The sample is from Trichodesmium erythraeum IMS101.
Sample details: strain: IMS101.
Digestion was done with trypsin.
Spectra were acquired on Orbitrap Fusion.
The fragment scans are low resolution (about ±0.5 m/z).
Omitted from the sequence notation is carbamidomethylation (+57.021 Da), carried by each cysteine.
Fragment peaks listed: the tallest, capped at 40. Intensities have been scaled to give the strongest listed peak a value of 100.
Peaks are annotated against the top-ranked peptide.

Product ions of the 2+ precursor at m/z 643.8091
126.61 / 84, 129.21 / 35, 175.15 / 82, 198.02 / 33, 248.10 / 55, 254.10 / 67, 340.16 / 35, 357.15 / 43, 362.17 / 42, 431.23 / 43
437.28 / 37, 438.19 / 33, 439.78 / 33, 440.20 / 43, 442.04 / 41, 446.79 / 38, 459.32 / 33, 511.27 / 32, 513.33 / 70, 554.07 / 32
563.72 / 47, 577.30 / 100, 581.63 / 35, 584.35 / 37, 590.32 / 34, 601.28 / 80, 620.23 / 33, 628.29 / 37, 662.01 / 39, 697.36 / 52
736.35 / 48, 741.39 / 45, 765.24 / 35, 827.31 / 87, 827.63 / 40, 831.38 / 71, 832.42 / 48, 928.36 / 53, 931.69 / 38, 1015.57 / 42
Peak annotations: 248.10 -> y2; 577.30 -> y5; 827.31 -> y7; 928.36 -> y8; 1015.57 -> y9; 254.10 -> b2-H2O
Ranking:
1. [Acetyl]-TQSTSYSEITK (confident, 99%)
PTMs: acetylation on the N-terminus; Chemical formula: C54H87N13O23; Monoisotopic mass: 1285.6038 Da; Error: -0.1 ppm; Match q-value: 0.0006; Source protein: C-methyltransferase (Tery_2265, Q112T1); Species: Trichodesmium erythraeum; Precursor neutral mass: 1285.604 Da; Order not shown by the fragments: T1-Q2, S5-Y6, S7-I9, T10-K11